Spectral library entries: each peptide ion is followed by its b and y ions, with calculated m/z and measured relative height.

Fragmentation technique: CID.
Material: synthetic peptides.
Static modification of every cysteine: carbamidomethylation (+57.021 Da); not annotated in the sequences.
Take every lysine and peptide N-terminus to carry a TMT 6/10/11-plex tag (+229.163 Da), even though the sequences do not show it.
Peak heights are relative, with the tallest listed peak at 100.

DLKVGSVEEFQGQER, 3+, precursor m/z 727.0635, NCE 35
- picco 304.162 int. 2 <y2>
- picco 345.197 int. 30 <b1>
- picco 408.273 int. 31 <b3++>
- picco 432.220 int. 2 <y3>
- picco 458.281 int. 31 <b2>
- picco 486.318 int. 20 <b5++>
- picco 489.242 int. 18 <y4>
- picco 529.834 int. 51 <b6++>
- picco 579.368 int. 35 <b7++>
- picco 604.781 int. 1 <y10++>
- picco 617.300 int. 12 <y5>
- picco 643.890 int. 96 <b8++>
- picco 682.826 int. 1 <y12++>
- picco 708.411 int. 84 <b9++>
- picco 764.369 int. 48 <y6>
- picco 781.945 int. 43 <b10++>
- picco 815.539 int. 5 <b3>
- picco 845.974 int. 53 <b11++>
- picco 861.455 int. 22 <y13++>
- picco 874.485 int. 22 <b12++>
- picco 893.411 int. 38 <y7>
- picco 914.608 int. 6 <b4>
- picco 917.997 int. 100 <y14++>
- picco 938.514 int. 16 <b13++>
- picco 971.629 int. 3 <b5>
- picco 1003.036 int. 67 <b14++>
- picco 1022.454 int. 36 <y8>
- picco 1058.661 int. 3 <b6>
- picco 1121.522 int. 14 <y9>
- picco 1157.729 int. 3 <b7>
- picco 1208.554 int. 10 <y10>
- picco 1265.576 int. 32 <y11>
- picco 1286.772 int. 2 <b8>
- picco 1364.644 int. 13 <y12>
- picco 1415.815 int. 3 <b9>
- picco 1562.883 int. 1 <b10>

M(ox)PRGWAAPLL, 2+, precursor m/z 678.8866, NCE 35
- picco 245.186 int. 4 <y2>
- picco 342.239 int. 55 <y3>
- picco 377.206 int. 17 <b1>
- picco 413.276 int. 12 <y4>
- picco 437.234 int. 3 <b5++>
- picco 442.261 int. 3 <y8++>
- picco 472.752 int. 9 <b6++>
- picco 474.258 int. 2 <b2>
- picco 484.313 int. 2 <y5>
- picco 490.787 int. 7 <y9++>
- picco 508.271 int. 50 <b7++>
- picco 556.797 int. 35 <b8++>
- picco 613.339 int. 100 <b9++>
- picco 630.359 int. 6 <b3>
- picco 727.414 int. 2 <y7>
- picco 873.460 int. 3 <b5>
- picco 944.497 int. 13 <b6>
- picco 980.568 int. 49 <y9>
- picco 1015.534 int. 82 <b7>
- picco 1112.587 int. 2 <b8>
- picco 1225.671 int. 1 <b9>

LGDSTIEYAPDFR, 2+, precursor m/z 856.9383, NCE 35
- picco 322.187 int. 82 <y2>
- picco 343.254 int. 6 <b1>
- picco 400.276 int. 4 <b2>
- picco 515.303 int. 62 <b3>
- picco 534.267 int. 5 <y4>
- picco 602.335 int. 4 <b4>
- picco 605.304 int. 5 <y5>
- picco 685.815 int. 2 <y12++>
- picco 703.382 int. 9 <b5>
- picco 768.367 int. 23 <y6>
- picco 816.466 int. 13 <b6>
- picco 897.410 int. 7 <y7>
- picco 945.509 int. 36 <b7>
- picco 1010.494 int. 5 <y8>
- picco 1108.572 int. 24 <b8>
- picco 1111.542 int. 5 <y9>
- picco 1179.609 int. 41 <b9>
- picco 1198.574 int. 58 <y10>
- picco 1313.601 int. 2 <y11>
- picco 1370.622 int. 11 <y12>
- picco 1391.689 int. 100 <b11>
- picco 1538.758 int. 3 <b12>

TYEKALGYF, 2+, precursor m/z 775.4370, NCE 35
- picco 331.218 int. 2 <b1>
- picco 386.171 int. 1 <y3>
- picco 490.794 int. 3 <b4++>
- picco 526.313 int. 10 <b5++>
- picco 570.292 int. 2 <y5>
- picco 582.855 int. 16 <b6++>
- picco 610.332 int. 14 <y8++>
- picco 611.366 int. 13 <b7++>
- picco 623.324 int. 2 <b3>
- picco 692.897 int. 100 <b8++>
- picco 927.550 int. 3 <y6>
- picco 980.582 int. 1 <b4>
- picco 1051.619 int. 1 <b5>
- picco 1164.703 int. 3 <b6>
- picco 1219.656 int. 2 <y8>

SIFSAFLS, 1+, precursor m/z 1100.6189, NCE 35
- picco 317.202 int. 1 <b1>
- picco 430.286 int. 7 <b2>
- picco 577.355 int. 11 <b3>
- picco 664.387 int. 16 <b4>
- picco 735.424 int. 36 <b5>
- picco 882.492 int. 100 <b6>
- picco 995.576 int. 97 <b7>

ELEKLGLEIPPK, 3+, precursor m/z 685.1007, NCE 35
- picco 285.694 int. 5 <y3++>
- picco 359.213 int. 4 <b1>
- picco 376.276 int. 31 <y1>
- picco 472.297 int. 3 <b2>
- picco 473.328 int. 16 <y2>
- picco 479.802 int. 9 <b4++>
- picco 536.344 int. 12 <b5++>
- picco 564.855 int. 21 <b6++>
- picco 570.381 int. 62 <y3>
- picco 601.339 int. 5 <b3>
- picco 621.397 int. 32 <b7++>
- picco 726.981 int. 4 <y9++>
- picco 742.460 int. 100 <b9++>
- picco 790.987 int. 6 <b10++>
- picco 812.508 int. 4 <y5>
- picco 839.513 int. 1 <b11++>
- picco 848.045 int. 3 <y11++>
- picco 925.592 int. 2 <y6>
- picco 982.613 int. 3 <y7>
- picco 1370.830 int. 2 <b8>
- picco 1483.914 int. 3 <b9>

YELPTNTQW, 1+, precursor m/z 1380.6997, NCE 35
- picco 393.234 int. 4 <b1>
- picco 522.276 int. 60 <b2>
- picco 635.360 int. 100 <b3>
- picco 732.413 int. 6 <b4>
- picco 746.347 int. 31 <y6>
- picco 833.461 int. 16 <b5>
- picco 859.431 int. 15 <y7>
- picco 947.504 int. 46 <b6>
- picco 988.473 int. 2 <y8>
- picco 1048.551 int. 39 <b7>
- picco 1176.610 int. 98 <b8>

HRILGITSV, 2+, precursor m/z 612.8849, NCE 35
- picco 205.118 int. 4 <y2>
- picco 306.166 int. 4 <y3>
- picco 367.229 int. 7 <b1>
- picco 375.253 int. 14 <b4++>
- picco 403.764 int. 23 <b5++>
- picco 419.250 int. 1 <y4>
- picco 429.774 int. 1 <y8++>
- picco 460.306 int. 40 <b6++>
- picco 476.271 int. 2 <y5>
- picco 510.829 int. 51 <b7++>
- picco 523.330 int. 16 <b2>
- picco 554.345 int. 100 <b8++>
- picco 589.356 int. 25 <y6>
- picco 636.414 int. 5 <b3>
- picco 702.440 int. 1 <y7>
- picco 749.498 int. 8 <b4>
- picco 806.520 int. 6 <b5>
- picco 858.541 int. 10 <y8>
- picco 919.604 int. 20 <b6>
- picco 1020.652 int. 4 <b7>
- picco 1107.684 int. 1 <b8>